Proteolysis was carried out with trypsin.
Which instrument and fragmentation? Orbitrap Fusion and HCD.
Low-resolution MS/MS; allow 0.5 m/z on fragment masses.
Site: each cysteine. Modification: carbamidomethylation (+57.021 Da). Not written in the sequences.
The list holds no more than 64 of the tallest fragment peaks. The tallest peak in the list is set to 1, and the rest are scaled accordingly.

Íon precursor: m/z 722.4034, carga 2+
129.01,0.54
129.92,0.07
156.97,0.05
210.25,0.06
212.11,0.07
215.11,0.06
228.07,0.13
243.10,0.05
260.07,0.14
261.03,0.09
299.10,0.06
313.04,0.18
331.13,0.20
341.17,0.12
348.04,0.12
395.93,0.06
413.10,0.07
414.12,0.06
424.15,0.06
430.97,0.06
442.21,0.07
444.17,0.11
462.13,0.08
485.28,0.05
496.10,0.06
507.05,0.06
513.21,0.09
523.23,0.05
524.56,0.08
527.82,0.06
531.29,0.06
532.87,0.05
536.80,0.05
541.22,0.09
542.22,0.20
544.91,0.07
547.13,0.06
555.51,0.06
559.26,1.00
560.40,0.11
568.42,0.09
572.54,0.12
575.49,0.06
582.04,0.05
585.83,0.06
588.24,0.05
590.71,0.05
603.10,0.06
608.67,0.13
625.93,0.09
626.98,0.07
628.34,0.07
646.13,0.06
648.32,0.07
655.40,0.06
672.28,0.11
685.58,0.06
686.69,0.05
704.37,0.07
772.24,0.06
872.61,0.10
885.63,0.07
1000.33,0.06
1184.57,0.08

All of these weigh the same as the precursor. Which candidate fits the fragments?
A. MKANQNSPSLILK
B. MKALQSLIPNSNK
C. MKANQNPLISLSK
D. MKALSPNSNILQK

Option B: MKALQSLIPNSNK.

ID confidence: 99%
Peaks accounted for:
  559.26 y_5
  129.01 y_1-H2O
  331.13 b_3
  542.22 y_5-NH3
  313.04 b_3-H2O
  260.07 b_2
  348.04 y_3
  672.28 y_6
  444.17 b_4
  560.40 y_5 isotope
  261.03 y_2
  541.22 y_5-H2O
  462.13 y_4
  1184.57 y_11
  772.24 b_7